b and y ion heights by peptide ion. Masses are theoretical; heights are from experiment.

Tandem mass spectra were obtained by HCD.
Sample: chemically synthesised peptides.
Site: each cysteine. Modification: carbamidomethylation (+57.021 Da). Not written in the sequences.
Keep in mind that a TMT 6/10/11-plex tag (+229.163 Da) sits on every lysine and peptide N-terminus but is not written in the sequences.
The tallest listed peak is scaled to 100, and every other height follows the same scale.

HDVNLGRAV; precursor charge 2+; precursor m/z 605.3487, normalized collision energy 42
118.086:8 (y1+);
189.123:14 (y2+);
345.224:7 (y3+);
348.187:46 (b4++);
367.229:31 (b1+);
402.246:13 (y4+);
404.729:8 (b5++);
433.240:5 (b6++);
482.256:100 (b2+);
511.291:20 (b7++);
515.330:10 (y5+);
546.809:4 (b8++);
581.324:31 (b3+);
629.373:38 (y6+);
695.367:68 (b4+);
728.441:97 (y7+);
808.451:15 (b5+);
843.468:39 (y8+);
865.473:17 (b6+)

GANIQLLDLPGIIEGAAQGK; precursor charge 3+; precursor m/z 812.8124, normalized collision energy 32
281.182:1 (y3++);
376.276:15 (y1+);
433.297:67 (y2+);
445.251:2 (y7++);
472.272:11 (b3+);
501.793:4 (y8++);
561.356:45 (y3+);
585.356:17 (b4+);
632.393:46 (y4+);
635.372:36 (y11++);
691.914:3 (y12++);
703.430:19 (y5+);
713.414:51 (b5+);
760.451:62 (y6+);
826.498:31 (b6+);
889.494:43 (y7+);
939.582:17 (b7+);
1002.578:33 (y8+);
1054.609:86 (b8+);
1115.662:4 (y9+);
1167.693:100 (b9+);
1172.684:7 (y10+);
1269.736:44 (y11+);
1321.768:9 (b11+);
1382.820:1 (y12+);
1434.852:9 (b12+);
1497.847:2 (y13+);
1547.936:3 (b13+)

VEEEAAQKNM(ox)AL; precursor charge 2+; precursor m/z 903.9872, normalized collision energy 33
329.239:75 (b1+);
458.281:62 (b2+);
587.324:38 (b3+);
672.382:62 (b8++);
716.366:50 (b4+);
729.404:100 (b9++);
787.404:38 (b5+);
802.921:62 (b10++);
821.475:12 (y5+);
838.440:75 (b11++);
858.441:50 (b6+);
949.534:12 (y6+);
986.499:25 (b7+);
1020.571:12 (y7+)

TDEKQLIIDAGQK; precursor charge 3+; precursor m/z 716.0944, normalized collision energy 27
331.218:3 (b1+);
376.276:13 (y1+);
446.245:17 (b2+);
466.776:5 (b4++);
487.298:2 (y7++);
504.334:8 (y2+);
530.806:17 (b5++);
561.356:24 (y3+);
575.287:5 (b3+);
587.348:55 (b6++);
632.393:50 (y4+);
643.890:88 (b7++);
700.432:47 (b8++);
747.420:33 (y5+);
757.945:100 (b9++);
786.498:8 (y10++);
793.464:27 (b10++);
821.974:8 (b11++);
851.019:27 (y11++);
860.504:38 (y6+);
886.004:9 (b12++);
908.533:6 (y12++);
973.588:16 (y7+);
1086.672:4 (y8+);
1214.731:2 (y9+);
1286.772:2 (b7+)

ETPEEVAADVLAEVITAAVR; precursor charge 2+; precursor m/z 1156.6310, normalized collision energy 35
175.119:25 (y1+);
274.187:3 (y2+);
345.224:6 (y3+);
359.213:77 (b1+);
460.260:100 (b2+);
517.309:10 (y5+);
630.393:11 (y6+);
686.356:22 (b4+);
729.462:23 (y7+);
815.398:58 (b5+);
858.504:10 (y8+);
914.467:36 (b6+);
929.541:23 (y9+);
977.528:2 (y19++);
985.504:28 (b7+);
1042.625:25 (y10+);
1056.541:15 (b8+);
1141.694:71 (y11+);
1171.568:50 (b9+);
1256.721:25 (y12+);
1270.636:22 (b10+);
1327.758:35 (y13+);
1383.720:15 (b11+);
1398.795:57 (y14+);
1454.758:10 (b12+);
1497.864:32 (y15+);
1583.800:11 (b13+);
1626.906:19 (y16+);
1682.869:6 (b14+);
1755.949:7 (y17+);
1795.953:4 (b15+);
1853.001:71 (y18+);
1897.000:2 (b16+);
1954.049:16 (y19+)

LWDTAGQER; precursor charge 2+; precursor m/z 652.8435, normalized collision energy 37
175.119:58 (y1+);
304.162:5 (y2+);
343.254:52 (b1+);
432.220:2 (y3+);
489.242:8 (y4+);
529.334:14 (b2+);
560.279:11 (y5+);
644.361:75 (b3+);
661.326:100 (y6+);
745.408:37 (b4+);
776.353:20 (y7+);
816.445:19 (b5+);
873.467:19 (b6+);
962.433:42 (y8+);
1001.525:13 (b7+)

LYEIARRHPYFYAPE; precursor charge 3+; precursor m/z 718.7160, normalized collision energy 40
148.060:6 (y1+);
245.113:100 (y2+);
316.150:6 (y3+);
343.254:17 (b1+);
506.318:6 (b2+);
566.345:5 (b7++);
634.875:2 (b8++);
635.360:14 (b3+);
683.401:3 (b9++);
748.444:7 (b4+);
760.394:4 (y12++);
764.933:4 (b10++);
819.481:3 (b5+);
838.467:6 (b11++);
919.999:7 (b12++);
955.517:2 (b13++)

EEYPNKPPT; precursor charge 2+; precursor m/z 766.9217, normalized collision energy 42
217.118:36 (y2+);
314.171:49 (y3+);
359.213:44 (b1+);
488.255:100 (b2+);
610.340:22 (b6++);
651.319:53 (b3+);
658.866:2 (b7++);
671.429:7 (y4+);
748.371:6 (b4+);
785.472:2 (y5+);
862.414:17 (b5+);
882.525:9 (y6+)

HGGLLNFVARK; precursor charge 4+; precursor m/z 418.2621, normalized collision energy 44
184.118:100 (b1++);
212.629:48 (b2++);
241.140:40 (b3++);
266.692:2 (y2++);
297.682:2 (b4++);
302.211:9 (y3++);
351.745:9 (y4++);
367.229:17 (b1+);
376.276:17 (y1+);
411.245:1 (b6++);
424.251:16 (b2+);
425.279:11 (y5++);
481.272:67 (b3+);
482.301:27 (y6++);
538.843:11 (y7++);
594.356:14 (b4+)

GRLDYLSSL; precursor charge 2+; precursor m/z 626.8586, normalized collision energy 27
132.102:5 (y1+);
219.134:27 (y2+);
306.166:12 (y3+);
336.206:100 (b4++);
417.737:13 (b5++);
419.250:4 (y4+);
474.279:27 (b6++);
517.795:32 (b7++);
561.311:51 (b8++);
582.313:8 (y5+);
671.404:18 (b4+);
947.551:9 (b6+);
1034.583:7 (b7+)